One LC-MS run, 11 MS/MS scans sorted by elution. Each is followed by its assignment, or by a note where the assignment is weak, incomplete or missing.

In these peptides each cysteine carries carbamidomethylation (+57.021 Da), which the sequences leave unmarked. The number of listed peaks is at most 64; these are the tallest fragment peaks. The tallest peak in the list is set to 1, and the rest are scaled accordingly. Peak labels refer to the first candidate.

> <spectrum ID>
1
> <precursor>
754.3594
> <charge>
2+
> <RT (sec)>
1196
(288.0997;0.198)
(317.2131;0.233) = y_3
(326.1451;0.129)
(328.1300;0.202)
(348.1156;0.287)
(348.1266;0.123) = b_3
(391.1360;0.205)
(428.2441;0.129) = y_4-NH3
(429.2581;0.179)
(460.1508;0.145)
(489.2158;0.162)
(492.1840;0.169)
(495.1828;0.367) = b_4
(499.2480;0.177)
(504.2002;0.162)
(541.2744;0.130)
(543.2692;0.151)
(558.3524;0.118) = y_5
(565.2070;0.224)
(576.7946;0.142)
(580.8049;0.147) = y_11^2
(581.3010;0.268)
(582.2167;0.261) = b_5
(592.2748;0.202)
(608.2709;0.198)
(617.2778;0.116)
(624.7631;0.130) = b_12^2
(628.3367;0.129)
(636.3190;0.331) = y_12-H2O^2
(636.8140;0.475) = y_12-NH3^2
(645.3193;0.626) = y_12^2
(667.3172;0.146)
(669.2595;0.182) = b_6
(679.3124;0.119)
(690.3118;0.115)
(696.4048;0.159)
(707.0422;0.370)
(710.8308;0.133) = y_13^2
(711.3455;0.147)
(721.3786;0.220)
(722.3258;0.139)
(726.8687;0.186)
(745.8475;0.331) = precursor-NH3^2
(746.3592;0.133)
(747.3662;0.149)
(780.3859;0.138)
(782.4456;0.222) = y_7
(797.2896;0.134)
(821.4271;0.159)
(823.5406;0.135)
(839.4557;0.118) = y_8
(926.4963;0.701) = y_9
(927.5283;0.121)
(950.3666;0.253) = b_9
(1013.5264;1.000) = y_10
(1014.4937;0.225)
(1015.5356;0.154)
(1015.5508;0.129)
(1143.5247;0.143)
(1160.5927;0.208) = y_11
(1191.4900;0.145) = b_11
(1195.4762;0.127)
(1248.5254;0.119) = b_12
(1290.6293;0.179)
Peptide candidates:
- SMEFSSGSHLQGIK: confident, 99%
Matched intensity: 47%

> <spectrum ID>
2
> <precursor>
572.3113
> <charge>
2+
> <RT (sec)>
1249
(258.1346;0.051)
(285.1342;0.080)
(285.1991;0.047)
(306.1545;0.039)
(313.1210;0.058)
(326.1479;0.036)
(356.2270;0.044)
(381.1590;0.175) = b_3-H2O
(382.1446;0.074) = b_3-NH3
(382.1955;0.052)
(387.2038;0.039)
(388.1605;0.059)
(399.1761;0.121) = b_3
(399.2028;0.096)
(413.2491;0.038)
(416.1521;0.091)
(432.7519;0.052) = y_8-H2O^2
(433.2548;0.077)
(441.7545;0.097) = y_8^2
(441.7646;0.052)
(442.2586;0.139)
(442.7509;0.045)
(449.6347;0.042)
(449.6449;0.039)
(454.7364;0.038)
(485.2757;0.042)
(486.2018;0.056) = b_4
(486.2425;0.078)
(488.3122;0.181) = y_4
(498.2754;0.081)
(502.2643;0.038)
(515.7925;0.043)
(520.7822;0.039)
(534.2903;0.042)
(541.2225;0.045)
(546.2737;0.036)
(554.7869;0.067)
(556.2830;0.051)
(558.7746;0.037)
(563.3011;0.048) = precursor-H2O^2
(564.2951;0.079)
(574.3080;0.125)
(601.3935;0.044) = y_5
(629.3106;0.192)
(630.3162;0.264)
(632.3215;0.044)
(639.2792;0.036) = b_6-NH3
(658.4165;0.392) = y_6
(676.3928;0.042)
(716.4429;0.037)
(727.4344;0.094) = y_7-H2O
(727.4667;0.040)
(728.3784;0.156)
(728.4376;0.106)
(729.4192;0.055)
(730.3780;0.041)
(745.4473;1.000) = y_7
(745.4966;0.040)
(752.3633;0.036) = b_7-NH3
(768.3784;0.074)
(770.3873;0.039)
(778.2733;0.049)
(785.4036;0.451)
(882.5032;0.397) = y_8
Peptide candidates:
- NFHSGLLLSR: confident, 99%
Matched intensity: 44%

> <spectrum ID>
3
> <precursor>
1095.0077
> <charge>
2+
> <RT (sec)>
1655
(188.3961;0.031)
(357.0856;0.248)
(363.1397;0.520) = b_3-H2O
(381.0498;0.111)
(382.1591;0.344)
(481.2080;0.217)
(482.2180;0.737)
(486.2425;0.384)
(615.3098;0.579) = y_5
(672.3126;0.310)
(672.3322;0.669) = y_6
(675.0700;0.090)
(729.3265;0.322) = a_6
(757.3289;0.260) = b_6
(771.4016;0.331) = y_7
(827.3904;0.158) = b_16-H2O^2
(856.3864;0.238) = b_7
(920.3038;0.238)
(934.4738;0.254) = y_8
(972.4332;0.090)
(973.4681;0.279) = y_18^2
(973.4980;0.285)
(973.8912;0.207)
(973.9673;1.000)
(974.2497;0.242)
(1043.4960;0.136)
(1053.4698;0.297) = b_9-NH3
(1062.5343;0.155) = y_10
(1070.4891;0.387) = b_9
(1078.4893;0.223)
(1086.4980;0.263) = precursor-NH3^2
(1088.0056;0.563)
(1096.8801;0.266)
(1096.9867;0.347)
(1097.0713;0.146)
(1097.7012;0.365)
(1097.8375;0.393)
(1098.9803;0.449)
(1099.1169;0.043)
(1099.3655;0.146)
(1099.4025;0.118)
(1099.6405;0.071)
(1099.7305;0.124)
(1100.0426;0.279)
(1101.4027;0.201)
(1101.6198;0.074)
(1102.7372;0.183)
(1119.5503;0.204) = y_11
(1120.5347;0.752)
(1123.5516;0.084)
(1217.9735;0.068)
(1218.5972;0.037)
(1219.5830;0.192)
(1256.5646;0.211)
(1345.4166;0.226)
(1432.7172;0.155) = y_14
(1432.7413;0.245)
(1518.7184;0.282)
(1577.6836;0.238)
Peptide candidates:
- NEHVNYVDVGGAYVGPTQNR: fairly confident, 90%
Matched intensity: 32%

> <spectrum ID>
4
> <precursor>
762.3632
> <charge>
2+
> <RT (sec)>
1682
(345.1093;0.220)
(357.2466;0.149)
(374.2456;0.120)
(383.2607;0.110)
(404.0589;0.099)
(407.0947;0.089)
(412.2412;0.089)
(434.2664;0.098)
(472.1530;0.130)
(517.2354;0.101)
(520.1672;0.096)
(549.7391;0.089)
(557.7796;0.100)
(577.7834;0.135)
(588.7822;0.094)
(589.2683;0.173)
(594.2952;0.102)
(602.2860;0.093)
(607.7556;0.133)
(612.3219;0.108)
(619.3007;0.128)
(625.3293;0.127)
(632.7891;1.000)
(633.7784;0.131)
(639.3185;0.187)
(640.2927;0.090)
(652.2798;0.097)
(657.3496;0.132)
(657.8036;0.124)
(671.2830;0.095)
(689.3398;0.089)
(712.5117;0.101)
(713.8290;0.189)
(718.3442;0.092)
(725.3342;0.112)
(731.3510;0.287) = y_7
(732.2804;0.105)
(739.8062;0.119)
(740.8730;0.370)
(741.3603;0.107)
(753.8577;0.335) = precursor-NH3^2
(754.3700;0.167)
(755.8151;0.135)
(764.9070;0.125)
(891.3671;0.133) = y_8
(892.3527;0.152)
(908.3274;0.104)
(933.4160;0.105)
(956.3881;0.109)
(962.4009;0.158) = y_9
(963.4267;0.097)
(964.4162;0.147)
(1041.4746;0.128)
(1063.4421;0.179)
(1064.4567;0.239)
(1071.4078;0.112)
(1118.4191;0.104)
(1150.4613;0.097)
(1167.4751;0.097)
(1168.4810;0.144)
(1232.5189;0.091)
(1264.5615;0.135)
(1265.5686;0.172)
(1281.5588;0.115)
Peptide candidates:
- LALYTACGGMNPQK: tentative, 60%

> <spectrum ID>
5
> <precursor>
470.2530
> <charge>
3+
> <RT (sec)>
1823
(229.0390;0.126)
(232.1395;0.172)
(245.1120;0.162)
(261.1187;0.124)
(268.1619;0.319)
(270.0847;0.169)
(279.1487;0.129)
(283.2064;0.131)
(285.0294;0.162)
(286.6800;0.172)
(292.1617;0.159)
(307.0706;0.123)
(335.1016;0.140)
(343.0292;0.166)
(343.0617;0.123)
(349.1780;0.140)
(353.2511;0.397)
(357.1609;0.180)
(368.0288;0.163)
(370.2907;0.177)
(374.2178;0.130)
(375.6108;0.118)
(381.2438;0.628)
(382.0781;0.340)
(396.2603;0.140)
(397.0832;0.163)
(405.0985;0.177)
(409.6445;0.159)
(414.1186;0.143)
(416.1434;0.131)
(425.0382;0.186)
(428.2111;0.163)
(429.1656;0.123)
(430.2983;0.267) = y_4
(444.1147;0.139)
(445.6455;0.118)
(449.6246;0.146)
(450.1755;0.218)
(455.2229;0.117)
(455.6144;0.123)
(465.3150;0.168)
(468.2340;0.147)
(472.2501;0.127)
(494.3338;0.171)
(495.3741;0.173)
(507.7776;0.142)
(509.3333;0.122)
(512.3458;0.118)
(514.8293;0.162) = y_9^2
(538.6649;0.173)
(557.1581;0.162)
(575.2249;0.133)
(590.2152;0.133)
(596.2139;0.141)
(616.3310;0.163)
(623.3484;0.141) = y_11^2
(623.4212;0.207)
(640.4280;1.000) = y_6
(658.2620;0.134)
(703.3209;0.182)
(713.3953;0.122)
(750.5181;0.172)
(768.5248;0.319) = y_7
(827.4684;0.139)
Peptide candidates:
- YCGPYKPLGILK: fairly confident, 90%
Matched intensity: 16%

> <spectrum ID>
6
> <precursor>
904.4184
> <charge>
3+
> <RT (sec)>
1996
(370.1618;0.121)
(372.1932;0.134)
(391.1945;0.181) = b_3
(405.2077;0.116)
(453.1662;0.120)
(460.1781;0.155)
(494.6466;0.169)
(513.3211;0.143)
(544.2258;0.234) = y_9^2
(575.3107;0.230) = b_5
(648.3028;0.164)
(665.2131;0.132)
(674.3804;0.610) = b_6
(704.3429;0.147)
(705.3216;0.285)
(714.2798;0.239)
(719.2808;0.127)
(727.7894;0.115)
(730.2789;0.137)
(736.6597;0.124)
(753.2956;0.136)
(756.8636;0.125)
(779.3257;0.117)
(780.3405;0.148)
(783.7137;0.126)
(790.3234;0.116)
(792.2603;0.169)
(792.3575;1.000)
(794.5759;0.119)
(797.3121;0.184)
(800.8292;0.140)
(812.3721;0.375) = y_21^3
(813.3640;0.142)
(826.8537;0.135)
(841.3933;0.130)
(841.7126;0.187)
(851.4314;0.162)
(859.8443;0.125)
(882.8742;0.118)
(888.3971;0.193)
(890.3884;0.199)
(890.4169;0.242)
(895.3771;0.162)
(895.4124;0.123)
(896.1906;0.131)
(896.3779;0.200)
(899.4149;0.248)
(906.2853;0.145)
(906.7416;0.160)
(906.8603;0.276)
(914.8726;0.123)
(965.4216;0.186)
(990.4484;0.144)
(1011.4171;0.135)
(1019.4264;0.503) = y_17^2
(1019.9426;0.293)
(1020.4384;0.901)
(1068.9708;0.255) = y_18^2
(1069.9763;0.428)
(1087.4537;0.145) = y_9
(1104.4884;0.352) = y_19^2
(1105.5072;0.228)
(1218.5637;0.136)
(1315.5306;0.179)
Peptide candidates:
- YLNLAVPIHSCEVQPTHCSQDSR: tentative, 60%

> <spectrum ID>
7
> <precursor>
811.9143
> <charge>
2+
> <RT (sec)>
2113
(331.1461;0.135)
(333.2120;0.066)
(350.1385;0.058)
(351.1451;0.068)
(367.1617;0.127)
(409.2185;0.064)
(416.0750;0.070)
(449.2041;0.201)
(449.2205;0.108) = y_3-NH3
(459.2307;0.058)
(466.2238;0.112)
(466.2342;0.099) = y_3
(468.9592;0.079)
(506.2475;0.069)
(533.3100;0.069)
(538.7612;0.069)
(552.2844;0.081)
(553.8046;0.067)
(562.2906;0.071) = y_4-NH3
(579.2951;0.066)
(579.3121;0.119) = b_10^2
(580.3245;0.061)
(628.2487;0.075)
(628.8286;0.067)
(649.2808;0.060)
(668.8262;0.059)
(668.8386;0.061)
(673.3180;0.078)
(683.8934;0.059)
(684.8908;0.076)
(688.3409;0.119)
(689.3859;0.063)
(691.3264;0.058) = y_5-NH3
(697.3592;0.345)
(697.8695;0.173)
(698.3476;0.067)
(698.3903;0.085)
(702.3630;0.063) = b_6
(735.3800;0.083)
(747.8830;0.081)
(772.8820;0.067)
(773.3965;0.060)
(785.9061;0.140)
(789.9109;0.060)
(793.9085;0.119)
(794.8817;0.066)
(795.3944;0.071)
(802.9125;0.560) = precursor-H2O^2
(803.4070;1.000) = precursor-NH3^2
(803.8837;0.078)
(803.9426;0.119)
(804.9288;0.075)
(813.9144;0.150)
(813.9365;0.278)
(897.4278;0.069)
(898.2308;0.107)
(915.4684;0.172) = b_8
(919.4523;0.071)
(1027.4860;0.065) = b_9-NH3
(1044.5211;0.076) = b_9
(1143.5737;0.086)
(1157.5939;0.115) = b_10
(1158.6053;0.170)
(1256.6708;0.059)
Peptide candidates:
- TTLKEEVNELQYR: fairly confident, 90%
Matched intensity: 34%

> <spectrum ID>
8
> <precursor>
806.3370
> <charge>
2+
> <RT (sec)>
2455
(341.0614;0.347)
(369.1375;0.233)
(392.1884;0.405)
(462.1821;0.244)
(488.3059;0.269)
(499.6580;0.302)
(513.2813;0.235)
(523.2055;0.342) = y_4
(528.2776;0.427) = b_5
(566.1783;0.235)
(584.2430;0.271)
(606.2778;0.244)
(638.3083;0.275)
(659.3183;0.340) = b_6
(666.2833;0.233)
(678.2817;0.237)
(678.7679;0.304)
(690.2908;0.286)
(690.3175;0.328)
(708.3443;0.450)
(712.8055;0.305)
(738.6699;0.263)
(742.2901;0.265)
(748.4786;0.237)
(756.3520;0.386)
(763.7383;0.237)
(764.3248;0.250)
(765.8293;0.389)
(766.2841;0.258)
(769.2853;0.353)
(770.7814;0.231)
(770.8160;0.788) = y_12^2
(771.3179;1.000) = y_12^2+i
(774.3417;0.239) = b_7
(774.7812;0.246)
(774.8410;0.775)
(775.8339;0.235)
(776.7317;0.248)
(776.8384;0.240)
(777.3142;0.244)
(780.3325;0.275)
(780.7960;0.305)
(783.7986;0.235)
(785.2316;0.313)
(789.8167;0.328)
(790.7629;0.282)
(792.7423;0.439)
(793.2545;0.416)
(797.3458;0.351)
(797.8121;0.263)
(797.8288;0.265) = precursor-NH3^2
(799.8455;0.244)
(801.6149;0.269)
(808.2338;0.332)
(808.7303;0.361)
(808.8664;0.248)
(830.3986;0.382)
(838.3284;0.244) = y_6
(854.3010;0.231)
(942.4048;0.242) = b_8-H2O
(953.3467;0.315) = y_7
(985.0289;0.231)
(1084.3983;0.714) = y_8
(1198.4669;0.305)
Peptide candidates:
- APM(ox)VIMDWEECSK: fairly confident, 90%
Matched intensity: 24%

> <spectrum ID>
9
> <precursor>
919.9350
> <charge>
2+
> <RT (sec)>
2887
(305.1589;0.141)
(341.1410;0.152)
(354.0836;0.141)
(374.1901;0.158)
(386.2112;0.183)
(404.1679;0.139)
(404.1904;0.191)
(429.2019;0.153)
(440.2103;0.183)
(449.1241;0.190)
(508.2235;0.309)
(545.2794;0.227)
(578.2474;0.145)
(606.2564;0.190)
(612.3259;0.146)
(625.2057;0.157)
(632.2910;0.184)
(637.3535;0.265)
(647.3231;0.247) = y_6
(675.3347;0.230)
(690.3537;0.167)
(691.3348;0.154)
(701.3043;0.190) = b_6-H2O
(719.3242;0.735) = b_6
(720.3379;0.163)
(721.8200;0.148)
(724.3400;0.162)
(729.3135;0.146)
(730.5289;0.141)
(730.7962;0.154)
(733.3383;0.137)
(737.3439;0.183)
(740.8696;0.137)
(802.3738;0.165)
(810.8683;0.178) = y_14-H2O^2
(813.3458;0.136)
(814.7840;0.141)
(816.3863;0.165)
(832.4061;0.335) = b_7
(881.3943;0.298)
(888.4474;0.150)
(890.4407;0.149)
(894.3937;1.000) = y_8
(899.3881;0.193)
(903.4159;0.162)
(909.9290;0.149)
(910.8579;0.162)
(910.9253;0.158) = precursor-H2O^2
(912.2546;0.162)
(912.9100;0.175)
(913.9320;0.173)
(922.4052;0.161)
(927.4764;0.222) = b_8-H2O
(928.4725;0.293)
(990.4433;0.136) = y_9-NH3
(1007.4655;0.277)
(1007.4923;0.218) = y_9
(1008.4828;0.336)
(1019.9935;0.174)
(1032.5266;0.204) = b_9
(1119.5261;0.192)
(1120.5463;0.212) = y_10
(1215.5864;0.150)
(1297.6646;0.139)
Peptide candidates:
- SILEM(ox)EIISCGNITDK: fairly confident, 90%
Matched intensity: 29%

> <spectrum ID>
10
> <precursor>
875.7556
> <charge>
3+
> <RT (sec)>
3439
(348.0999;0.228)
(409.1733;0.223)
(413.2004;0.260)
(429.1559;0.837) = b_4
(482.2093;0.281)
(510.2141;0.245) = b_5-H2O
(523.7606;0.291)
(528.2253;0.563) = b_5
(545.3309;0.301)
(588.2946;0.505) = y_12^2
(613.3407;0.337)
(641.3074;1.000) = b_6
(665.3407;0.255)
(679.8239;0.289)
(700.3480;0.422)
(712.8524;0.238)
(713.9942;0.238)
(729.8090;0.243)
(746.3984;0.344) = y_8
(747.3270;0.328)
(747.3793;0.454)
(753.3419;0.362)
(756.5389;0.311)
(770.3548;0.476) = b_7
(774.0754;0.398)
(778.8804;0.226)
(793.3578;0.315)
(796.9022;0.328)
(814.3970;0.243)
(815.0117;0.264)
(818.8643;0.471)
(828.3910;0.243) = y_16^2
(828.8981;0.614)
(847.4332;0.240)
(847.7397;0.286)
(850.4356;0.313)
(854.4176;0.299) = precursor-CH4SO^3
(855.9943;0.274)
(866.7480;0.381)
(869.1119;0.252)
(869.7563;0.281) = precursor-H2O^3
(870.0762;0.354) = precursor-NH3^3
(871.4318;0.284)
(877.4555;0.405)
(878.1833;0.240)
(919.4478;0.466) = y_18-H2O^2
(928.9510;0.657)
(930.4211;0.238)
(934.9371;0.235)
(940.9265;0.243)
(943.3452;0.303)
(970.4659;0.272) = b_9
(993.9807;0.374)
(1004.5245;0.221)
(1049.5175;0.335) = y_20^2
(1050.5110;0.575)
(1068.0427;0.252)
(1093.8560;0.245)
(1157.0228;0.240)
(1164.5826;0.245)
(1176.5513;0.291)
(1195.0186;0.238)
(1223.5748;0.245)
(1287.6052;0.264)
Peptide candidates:
- SPDEVLESIYGLM(ox)EGKDPATTGATK: fairly confident, 90%
Matched intensity: 29%

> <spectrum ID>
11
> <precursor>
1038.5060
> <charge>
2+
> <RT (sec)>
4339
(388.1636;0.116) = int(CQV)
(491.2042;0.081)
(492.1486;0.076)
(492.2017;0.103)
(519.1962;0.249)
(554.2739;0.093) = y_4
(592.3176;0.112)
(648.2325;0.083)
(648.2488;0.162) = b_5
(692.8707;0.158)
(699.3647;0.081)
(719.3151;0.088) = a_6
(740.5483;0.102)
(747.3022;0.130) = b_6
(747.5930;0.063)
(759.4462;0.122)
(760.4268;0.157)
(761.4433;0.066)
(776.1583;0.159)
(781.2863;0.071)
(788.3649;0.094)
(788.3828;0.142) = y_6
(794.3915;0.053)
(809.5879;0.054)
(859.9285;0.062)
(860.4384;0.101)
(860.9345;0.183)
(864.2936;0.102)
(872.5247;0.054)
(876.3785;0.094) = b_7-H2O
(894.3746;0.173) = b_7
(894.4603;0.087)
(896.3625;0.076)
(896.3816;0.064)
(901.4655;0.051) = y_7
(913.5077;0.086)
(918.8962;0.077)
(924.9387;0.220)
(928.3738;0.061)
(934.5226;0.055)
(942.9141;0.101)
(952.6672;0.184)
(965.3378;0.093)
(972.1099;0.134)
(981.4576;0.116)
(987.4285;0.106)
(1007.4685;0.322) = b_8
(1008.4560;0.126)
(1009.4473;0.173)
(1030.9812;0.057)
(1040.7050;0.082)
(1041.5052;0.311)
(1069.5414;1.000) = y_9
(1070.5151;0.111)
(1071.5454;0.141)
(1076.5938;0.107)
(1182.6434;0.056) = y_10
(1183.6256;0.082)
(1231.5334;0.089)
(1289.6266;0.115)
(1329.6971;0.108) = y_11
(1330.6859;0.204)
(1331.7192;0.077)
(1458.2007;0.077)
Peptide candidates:
- DIMCQVFLPALSFNQHR: fairly confident, 90%
Matched intensity: 31%

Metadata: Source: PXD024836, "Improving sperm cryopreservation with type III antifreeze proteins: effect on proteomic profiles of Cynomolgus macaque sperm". Recorded for this sample: organism: Macaca fascicularis; material: sperm. Cleaved with trypsin. The mass spectrometer used for acquisition was timsTOF Pro.